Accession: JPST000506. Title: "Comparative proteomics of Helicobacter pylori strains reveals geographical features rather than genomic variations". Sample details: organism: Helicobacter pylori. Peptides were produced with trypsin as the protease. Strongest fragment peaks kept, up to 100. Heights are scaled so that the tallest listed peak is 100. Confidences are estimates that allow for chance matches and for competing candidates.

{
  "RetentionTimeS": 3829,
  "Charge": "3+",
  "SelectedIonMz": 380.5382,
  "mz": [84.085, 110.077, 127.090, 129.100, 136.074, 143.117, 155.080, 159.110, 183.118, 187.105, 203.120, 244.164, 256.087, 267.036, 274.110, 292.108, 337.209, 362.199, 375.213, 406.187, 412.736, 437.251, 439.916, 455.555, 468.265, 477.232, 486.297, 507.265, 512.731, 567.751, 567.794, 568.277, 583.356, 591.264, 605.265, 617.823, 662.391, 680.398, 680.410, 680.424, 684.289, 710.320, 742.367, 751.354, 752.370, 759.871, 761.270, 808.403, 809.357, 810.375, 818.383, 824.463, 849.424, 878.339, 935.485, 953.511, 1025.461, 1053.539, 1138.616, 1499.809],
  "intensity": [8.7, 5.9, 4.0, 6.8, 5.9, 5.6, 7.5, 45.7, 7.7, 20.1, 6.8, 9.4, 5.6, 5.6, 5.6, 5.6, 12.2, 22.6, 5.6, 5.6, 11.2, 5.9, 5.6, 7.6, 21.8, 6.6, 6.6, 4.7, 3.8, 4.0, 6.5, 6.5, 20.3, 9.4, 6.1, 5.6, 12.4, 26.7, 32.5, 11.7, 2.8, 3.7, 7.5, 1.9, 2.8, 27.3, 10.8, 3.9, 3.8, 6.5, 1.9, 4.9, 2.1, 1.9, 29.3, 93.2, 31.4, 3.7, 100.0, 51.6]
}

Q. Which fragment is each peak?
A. y2 at 244.164, y4 at 486.297, y5 at 583.356, y6 at 680.410, y8 at 824.463, y8^2 at 412.736, y9 at 953.511, b2 at 187.105, y7-H2O^2 at 375.213, y9-H2O at 935.485, a2 at 159.110, int PPNK at 437.251

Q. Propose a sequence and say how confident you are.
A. SVEGSPPNKPK
Assignment confidence: 99%